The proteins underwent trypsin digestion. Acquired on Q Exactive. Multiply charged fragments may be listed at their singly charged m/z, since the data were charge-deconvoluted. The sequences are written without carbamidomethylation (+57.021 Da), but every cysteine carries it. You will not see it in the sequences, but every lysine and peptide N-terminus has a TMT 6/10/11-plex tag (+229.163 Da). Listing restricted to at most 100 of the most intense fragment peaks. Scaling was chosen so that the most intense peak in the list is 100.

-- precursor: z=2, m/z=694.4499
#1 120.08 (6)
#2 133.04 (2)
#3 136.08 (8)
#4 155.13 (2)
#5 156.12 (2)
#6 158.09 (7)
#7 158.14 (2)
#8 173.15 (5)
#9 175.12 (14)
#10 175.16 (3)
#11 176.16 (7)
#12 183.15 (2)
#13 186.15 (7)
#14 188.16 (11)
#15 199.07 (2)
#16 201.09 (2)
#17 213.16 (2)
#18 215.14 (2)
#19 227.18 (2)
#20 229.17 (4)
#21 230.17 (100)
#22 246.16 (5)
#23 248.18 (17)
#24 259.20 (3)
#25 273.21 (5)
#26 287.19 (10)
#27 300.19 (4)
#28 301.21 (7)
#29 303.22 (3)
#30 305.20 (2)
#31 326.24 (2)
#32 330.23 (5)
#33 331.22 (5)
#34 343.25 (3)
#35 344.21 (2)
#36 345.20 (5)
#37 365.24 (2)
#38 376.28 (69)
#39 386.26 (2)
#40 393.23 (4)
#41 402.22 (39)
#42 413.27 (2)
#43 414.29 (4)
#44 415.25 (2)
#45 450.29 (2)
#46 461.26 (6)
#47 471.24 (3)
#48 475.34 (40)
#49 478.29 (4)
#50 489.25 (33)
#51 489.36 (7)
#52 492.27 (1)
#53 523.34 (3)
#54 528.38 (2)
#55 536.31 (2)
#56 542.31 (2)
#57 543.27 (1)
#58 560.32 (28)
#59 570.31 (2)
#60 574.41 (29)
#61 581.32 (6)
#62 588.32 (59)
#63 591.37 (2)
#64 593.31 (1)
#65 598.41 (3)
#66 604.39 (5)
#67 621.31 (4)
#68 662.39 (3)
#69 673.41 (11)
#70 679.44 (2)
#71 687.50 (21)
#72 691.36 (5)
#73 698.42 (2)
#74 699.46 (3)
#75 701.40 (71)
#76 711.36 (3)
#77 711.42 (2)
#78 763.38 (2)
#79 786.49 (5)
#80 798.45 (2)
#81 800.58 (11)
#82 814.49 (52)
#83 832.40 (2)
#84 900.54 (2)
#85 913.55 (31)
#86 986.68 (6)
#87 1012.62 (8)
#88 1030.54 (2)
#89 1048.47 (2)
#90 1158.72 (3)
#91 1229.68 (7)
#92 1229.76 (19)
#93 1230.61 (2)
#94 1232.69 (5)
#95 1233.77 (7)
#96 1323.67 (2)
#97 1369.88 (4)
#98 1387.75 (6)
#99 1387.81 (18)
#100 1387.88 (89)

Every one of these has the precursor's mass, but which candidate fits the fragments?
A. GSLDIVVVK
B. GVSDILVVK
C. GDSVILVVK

GDSVILVVK, labeled C. b and y ions with a match: 7 for A, 12 for B and 14 for C.

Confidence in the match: very high
Identified fragments:
y1: 376.28
y2: 475.34
y3: 574.41
y4: 687.50
y5: 800.58
y7: 986.68
b1: 287.19
b2: 402.22
b3: 489.25
b4: 588.32
b5: 701.40
b6: 814.49
b7: 913.55
b8: 1012.62
b3-H2O: 471.24
b4-H2O: 570.31
a1: 259.20
a3: 461.26
a4: 560.32
a5: 673.41
a6: 786.49
precursor: 1387.88
internal-VI: 213.16
internal-IL: 227.18
internal-SVI: 300.19
internal-VIL: 326.24
internal-SVIL: 413.27
whole tag: 230.17